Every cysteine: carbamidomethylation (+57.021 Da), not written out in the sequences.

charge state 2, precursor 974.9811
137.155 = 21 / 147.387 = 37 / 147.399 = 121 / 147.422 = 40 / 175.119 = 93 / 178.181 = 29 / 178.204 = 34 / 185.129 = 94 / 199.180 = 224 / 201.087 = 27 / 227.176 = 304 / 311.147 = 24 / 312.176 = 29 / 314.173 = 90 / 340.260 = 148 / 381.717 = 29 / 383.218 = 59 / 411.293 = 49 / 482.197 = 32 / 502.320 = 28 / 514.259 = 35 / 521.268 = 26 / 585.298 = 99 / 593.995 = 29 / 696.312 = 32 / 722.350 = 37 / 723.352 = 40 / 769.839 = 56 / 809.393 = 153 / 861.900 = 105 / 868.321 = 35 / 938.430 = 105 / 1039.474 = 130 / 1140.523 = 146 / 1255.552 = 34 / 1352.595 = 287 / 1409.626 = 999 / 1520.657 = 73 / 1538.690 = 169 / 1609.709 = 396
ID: LILAEGPDTTESHAMAHR
Estimated confidence: firm
Chemical formula: C82H133N25O28S
Matched intensity: 88%
Bond coverage: 16 of 17
Precursor neutral mass: 1947.948 Da
Stretches of unproven order: none
Annotated peaks:
137.155 = 21 = ? / 147.387 = 37 = ? / 147.399 = 121 = ? / 147.422 = 40 = ? / 175.119 = 93 = y_1 / 178.181 = 29 = ? / 178.204 = 34 = ? / 185.129 = 94 = internal LA / 199.180 = 224 = a_2 / 201.087 = 27 = internal AE / 227.176 = 304 = b_2 / 311.147 = 24 = ? / 312.176 = 29 = y_2 / 314.173 = 90 = internal LAE / 340.260 = 148 = b_3 / 381.717 = 29 = ? / 383.218 = 59 = y_3 / 411.293 = 49 = b_4 / 482.197 = 32 = ? / 502.320 = 28 = ? / 514.259 = 35 = y_4 / 521.268 = 26 = ? / 585.298 = 99 = y_5 / 593.995 = 29 = ? / 696.312 = 32 = y_13-H2O 2+ / 722.350 = 37 = y_6 / 723.352 = 40 = ? / 769.839 = 56 = y_14 2+ / 809.393 = 153 = y_7 / 861.900 = 105 = y_16 2+ / 868.321 = 35 = ? / 938.430 = 105 = y_8 / 1039.474 = 130 = y_9 / 1140.523 = 146 = y_10 / 1255.552 = 34 = y_11 / 1352.595 = 287 = y_12 / 1409.626 = 999 = y_13 / 1520.657 = 73 = y_14-H2O / 1538.690 = 169 = y_14 / 1609.709 = 396 = y_15

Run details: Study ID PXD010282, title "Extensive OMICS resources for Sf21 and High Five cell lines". The study's record names Spodoptera frugiperda and Trichoplusia ni. Sample details: strain: High Five; material: cells; extract: tryptic peptides, high pH reversed-phase prefractionated; method: MaxQuant Andromeda peak list, HCD FTMS. The digestion used trypsin. Where isotope peaks gave a fragment's charge, it was converted to its singly charged m/z.